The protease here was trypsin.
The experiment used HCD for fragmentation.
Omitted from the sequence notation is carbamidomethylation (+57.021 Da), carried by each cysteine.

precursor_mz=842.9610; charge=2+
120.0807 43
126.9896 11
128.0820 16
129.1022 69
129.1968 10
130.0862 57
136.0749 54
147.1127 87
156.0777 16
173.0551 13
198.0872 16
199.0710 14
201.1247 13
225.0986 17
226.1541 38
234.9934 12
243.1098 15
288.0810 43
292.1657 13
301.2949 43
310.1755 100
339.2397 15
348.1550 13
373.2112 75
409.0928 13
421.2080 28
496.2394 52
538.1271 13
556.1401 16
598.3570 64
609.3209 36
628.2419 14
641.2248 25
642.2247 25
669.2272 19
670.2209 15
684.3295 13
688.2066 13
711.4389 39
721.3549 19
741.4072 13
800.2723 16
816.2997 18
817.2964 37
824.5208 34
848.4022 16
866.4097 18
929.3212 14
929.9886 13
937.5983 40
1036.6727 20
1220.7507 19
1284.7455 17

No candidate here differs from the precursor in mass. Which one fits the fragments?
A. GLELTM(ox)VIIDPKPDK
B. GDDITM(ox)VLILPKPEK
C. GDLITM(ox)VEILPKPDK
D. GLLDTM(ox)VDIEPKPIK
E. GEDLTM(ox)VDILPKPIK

The answer is B, GDDITM(ox)VLILPKPEK. The number of matched b and y ions is 1 for A, 10 for B, 2 for C, 3 for D and 1 for E.

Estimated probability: 99%
Assigned peaks:
y1: 147.1127
y3: 373.2112
y5: 598.3570
y6: 711.4389
y7: 824.5208
y8: 937.5983
y9: 1036.6727
y11: 1284.7455
b2: 173.0551
b3: 288.0810
y1-H2O: 129.1022
y1-NH3: 130.0862
y11-CH4SO: 1220.7507
int LPK: 339.2397
int TM(ox)V: 348.1550